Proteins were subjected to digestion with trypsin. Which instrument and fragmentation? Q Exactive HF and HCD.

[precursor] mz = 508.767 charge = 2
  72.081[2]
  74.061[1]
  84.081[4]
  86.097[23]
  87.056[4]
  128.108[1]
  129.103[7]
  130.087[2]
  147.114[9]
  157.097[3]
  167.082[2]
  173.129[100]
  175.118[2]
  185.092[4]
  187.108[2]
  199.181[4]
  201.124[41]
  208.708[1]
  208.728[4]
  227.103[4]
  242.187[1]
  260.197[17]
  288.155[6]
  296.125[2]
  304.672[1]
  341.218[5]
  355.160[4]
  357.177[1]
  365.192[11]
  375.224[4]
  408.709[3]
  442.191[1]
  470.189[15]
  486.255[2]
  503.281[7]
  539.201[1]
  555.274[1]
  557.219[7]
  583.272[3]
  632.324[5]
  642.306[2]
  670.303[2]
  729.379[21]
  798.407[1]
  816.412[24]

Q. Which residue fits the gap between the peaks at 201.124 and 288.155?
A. Peak-to-peak difference 87.031; matches serine (S), residue mass 87.032.

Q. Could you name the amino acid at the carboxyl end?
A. Lysine, i.e. K.

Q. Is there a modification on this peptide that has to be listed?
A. No modification to report.

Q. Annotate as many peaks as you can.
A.
147.114	y1 +K
260.197	y2 +I
375.224	y3 +D
503.281	y4 +Q
632.324	y5 +E
729.379	y6 +P
365.192	y6²⁺
816.412	y7 +S
408.709	y7²⁺
201.124	b2 +SL
288.155	b3 +S
642.306	b6 +PEQ
129.103	y1-H2O
130.087	y1-NH3
242.187	y2-H2O
486.255	y4-NH3
798.407	y7-H2O
173.129	a2
157.097	int SP-CO
167.082	int SP-H2O
185.092	int SP
227.103	int PE
355.160	int PEQ
357.177	int QDI
442.191	int SPEQ
470.189	int PEQD
583.272	int PEQDI
84.081	Imm-K-NH3
86.097	Imm-L/I

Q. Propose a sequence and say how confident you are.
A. SLSPEQDIK (99%)

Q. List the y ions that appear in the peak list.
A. y1, y2, y3, y4, y5, y6 and y7.

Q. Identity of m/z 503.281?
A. m/z 503.281 is due to y4, that is, the last 4 residues (QDIK), charge 1+.